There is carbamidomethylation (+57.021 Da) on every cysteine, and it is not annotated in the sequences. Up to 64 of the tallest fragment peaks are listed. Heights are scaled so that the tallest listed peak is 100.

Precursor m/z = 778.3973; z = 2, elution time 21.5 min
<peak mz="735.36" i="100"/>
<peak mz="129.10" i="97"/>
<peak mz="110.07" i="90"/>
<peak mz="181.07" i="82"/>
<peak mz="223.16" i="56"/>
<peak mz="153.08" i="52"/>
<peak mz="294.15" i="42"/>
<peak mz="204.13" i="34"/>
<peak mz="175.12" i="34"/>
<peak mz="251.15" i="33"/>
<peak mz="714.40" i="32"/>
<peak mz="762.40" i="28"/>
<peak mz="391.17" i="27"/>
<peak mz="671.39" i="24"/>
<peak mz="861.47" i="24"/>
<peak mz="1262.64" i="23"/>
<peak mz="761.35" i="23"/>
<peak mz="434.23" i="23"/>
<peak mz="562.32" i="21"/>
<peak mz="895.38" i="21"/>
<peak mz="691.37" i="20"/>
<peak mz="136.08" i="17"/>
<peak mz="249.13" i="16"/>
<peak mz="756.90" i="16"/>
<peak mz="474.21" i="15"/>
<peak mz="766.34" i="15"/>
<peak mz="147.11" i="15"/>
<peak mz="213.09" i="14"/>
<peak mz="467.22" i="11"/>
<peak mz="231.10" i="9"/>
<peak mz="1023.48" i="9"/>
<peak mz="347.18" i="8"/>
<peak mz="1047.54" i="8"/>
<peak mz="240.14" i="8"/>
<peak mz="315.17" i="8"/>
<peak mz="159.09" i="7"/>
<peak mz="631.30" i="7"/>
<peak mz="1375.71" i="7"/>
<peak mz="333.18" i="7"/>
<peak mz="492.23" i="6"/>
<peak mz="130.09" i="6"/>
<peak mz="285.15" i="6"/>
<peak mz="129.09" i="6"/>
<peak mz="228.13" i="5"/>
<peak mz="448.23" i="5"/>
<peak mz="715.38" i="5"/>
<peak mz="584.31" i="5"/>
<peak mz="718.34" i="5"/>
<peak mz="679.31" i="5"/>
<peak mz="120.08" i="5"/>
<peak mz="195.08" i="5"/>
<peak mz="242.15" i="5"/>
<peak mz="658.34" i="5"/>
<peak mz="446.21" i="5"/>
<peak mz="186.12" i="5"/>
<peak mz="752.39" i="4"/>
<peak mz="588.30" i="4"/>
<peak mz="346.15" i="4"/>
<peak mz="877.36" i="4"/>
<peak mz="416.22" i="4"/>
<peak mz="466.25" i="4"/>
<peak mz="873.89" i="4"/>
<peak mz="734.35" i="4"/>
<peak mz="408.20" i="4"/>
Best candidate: [Carbamyl]-HINTWVAEKTEGK (99%)
Mods: carbamylation on the N-terminus | Elemental formula: C68H106N20O22 | Theoretical neutral mass: 1554.7791 Da | Precursor mass error: +0.6 ppm | Protein: Serpin B6 (SERPINB6, P35237) | Protein positions: 133-145
Interpreted peaks: 110.07 -> H immonium | 129.10 -> y1-H2O | 130.09 -> y1-NH3 | 147.11 -> y1 | 153.08 -> a1 | 159.09 -> W immonium | 181.07 -> b1 | 186.12 -> y2-H2O | 204.13 -> y2 | 228.13 -> int. IN | 294.15 -> b2 | 315.17 -> y3-H2O | 333.18 -> y3 | 391.17 -> b3-NH3 | 408.20 -> b3 | 416.22 -> y4-H2O | 434.23 -> y4 | 492.23 -> b4-NH3 | 562.32 -> y5 | 691.37 -> y6 | 762.40 -> y7 | 861.47 -> y8 | 1047.54 -> y9 | 1262.64 -> y11 | 1375.71 -> y12
Looks chimeric with: ETVKEFYGENIKESPDYER, charge 3, m/z 778.37; its peaks: 175.12 -> y1 | 231.10 -> b2 | 467.22 -> y3 | 679.31 -> y5 | 766.34 -> y6 | 895.38 -> y7 | 1023.48 -> y8

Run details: Sample source (organism): Homo sapiens. The sample: material: lung tissue; clinical group: adjacent non-tumor lung; method: label-free LC-MS/MS, Q Exactive, basic reversed-phase fractionation; fraction: bRPLC fraction 02. The proteins had been digested by trypsin. MS2 fragmentation method: HCD.